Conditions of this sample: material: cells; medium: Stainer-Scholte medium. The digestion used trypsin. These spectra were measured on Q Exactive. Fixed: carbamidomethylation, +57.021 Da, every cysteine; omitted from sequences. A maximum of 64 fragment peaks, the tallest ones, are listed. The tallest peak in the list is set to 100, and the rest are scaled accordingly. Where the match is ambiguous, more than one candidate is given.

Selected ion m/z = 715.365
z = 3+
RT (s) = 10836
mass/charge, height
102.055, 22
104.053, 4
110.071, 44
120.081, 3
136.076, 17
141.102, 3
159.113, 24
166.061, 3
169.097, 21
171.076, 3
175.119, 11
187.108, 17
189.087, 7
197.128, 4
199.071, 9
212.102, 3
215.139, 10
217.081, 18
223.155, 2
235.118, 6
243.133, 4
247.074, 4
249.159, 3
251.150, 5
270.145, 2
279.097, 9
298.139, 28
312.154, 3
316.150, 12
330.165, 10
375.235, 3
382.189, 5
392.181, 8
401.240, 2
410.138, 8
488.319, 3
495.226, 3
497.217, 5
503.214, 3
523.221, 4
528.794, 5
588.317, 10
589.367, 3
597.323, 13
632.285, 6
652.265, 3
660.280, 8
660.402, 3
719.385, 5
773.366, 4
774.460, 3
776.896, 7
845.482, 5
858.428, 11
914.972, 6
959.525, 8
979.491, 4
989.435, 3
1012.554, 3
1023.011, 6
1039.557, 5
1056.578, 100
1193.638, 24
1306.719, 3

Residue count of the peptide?
19 residues long.

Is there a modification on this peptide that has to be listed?
No modifications to list.

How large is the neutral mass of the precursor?
2143.073 Da, which is the difference m/z − 1.00728 multiplied by 3.

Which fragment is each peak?
y1 +R at 175.119 | y3 +TV at 375.235 | y4 +L at 488.319 | y5 +T at 589.367 | y6 +A at 660.402 | y8 +AN at 845.482 | y9 +N at 959.525 | y10 +P at 1056.578 | y10 2+ at 528.794 | y11 +H at 1193.638 | y11 2+ at 597.323 | y12 +I at 1306.719 | y13 2+ +M at 719.385 | y14 2+ +D at 776.896 | y15 2+ +Y at 858.428 | y16 2+ +L at 914.972 | y17 2+ +E at 979.491 | y18 2+ +S at 1023.011 | b2 +VS at 187.108 | b3 +E at 316.150 | y10-NH3 at 1039.557 | y11-H2O 2+ at 588.317 | b2-H2O at 169.097 | b3-H2O at 298.139 | a2 at 159.113 | int. SE-CO at 189.087 | int. TL-H2O at 197.128 | int. SE-H2O at 199.071 | int. PN at 212.102 | int. TL at 215.139 | int. SE at 217.081 | int. IH-CO at 223.155 | int. HP at 235.118 | int. EL at 243.133 | int. DM at 247.074 | int. IH at 251.150 | int. YD at 279.097 | int. SEL-H2O at 312.154 | int. SEL at 330.165 | int. MIH at 382.189 | int. LYD at 392.181 | int. YDM at 410.138 | int. DMIH at 497.217 | int. LYDM at 523.221 | imm(E) at 102.055 | imm(M) at 104.053 | imm(H) at 110.071 | imm(Y) at 136.076

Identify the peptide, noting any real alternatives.
* VSELYDMIHPNANATLTVR - high, 99%

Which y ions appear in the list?
y1, y3, y4, y5, y6, y8, y9, y10, y11, y12, y13, y14, y15, y16, y17 and y18.